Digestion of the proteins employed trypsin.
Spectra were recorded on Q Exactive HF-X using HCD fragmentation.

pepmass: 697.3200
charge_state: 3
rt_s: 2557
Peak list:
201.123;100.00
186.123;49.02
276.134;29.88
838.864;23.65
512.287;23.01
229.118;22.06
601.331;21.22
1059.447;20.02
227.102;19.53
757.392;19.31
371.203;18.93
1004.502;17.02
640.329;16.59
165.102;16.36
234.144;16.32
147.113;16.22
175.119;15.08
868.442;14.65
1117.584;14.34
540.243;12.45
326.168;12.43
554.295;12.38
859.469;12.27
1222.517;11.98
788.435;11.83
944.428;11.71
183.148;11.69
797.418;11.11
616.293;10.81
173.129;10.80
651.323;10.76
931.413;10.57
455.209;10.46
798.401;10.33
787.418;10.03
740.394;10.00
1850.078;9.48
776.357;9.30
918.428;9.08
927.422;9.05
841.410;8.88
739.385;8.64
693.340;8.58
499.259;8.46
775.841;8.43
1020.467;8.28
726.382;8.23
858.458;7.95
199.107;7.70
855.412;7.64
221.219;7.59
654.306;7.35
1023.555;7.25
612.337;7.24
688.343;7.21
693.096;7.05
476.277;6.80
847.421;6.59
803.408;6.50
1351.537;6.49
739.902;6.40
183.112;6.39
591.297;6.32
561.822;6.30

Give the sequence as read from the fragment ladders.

The 3+ precursor at m/z 697.3200 corresponds to a neutral mass of 2088.938 Da.

y series (read from the C-terminus; start 19.018, water plus a proton):
y1 147.113: +128.095 = K
y2 234.144: +87.031 = S
y3 371.203: +137.059 = H
y4 499.259: +128.056 = Q
y5 612.337: +113.078 = L/I
y6 726.382: +114.045 = N
y7 841.410: +115.028 = D
y8 944.428: +103.018 = C
y9 1059.447: +115.019 = D
y10 1222.517: +163.070 = Y
Subtracting the last y ion from MH+: 867.43 = a gap that this step does not resolve

b-ion series, N-terminus onward, starting at 1.007 (a proton):
b2 229.118: +228.111 = a gap that may be D + L/I, or E + V, or M + P (this step gives no order)
b 640.329: +411.211 = a gap that this step does not resolve
b 739.385: +99.056 = V
b 868.442: +129.057 = E

Sequence with mass gaps: <228.111><411.211>VEYDCDNLQHSK. Each L may be isoleucine.

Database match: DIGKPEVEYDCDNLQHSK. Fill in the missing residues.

The gap of 228.111 is DI, calculated 228.111.
The gap of 411.211 is GKPE, calculated 411.212.
The whole peptide comes to 2088.942 Da, against 2088.938 measured.

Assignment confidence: very strong
What each peak is:
| m/z | ion |
|---|---|
| 147.113 | y1 |
| 199.107 | b4-NH3++ |
| 201.123 | a2 |
| 229.118 | b2 |
| 234.144 | y2 |
| 326.168 | int(PEV) |
| 371.203 | y3 |
| 455.209 | int(PEVE) |
| 499.259 | y4 |
| 612.337 | y5 |
| 640.329 | b6 |
| 726.382 | y6 |
| 739.385 | b7 |
| 838.864 | y14++ |
| 841.410 | y7 |
| 868.442 | b8 |
| 931.413 | y16++ |
| 944.428 | y8 |
| 1059.447 | y9 |
| 1222.517 | y10 |
| 1351.537 | y11 |